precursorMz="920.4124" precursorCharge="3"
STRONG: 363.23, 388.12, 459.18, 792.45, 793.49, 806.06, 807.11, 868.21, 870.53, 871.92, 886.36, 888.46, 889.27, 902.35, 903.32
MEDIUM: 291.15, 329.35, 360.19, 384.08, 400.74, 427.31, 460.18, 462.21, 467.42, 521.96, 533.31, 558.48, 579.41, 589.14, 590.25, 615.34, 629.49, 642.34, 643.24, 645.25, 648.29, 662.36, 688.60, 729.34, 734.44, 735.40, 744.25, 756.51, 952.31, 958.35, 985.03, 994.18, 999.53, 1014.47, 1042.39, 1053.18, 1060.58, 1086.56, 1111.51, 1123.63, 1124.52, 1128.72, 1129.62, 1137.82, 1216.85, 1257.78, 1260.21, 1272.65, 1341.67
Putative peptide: EDKSEAIDGN[Deamidated]GEIKGENIDADNDGPR (65%) or none of these (35%)
Ions assigned:
329.35: y3
427.31: y4-NH3
558.48: y5
589.14: b5
642.34: b6-H2O
744.25: y7 or b14²⁺
756.51: b7-NH3
870.53: b8-H2O
888.46: b8
889.27: b8 M+1
985.03: y19-H2O²⁺
994.18: y19²⁺
999.53: b19-H2O²⁺
1060.58: b10
1086.56: y10
1272.65: y12
1341.67: b13-H2O

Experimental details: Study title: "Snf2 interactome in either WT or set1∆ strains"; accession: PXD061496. The sample was sourced from Saccharomyces cerevisiae. The study asks whether the histone H3K4 methyltransferase complex SET1C/COMPASS interacts with and methylates the SWI/SNF remodeler subunit Snf2 in vivo. GFP-tagged Snf2 was affinity-purified with GFP nanobodies from wild-type and set1 deletion yeast strains (three biological replicates each, plus untagged controls), and co-purifying proteins and modifications were identified by LC-MS/MS. Sample conditions: material: Snf2-GFP affinity purification; extract: GFP nanobody pull-down, in-gel trypsin digest. Protease used: trypsin. Instrument used: Orbitrap Fusion. Expect fragment mass errors of up to 0.5 m/z.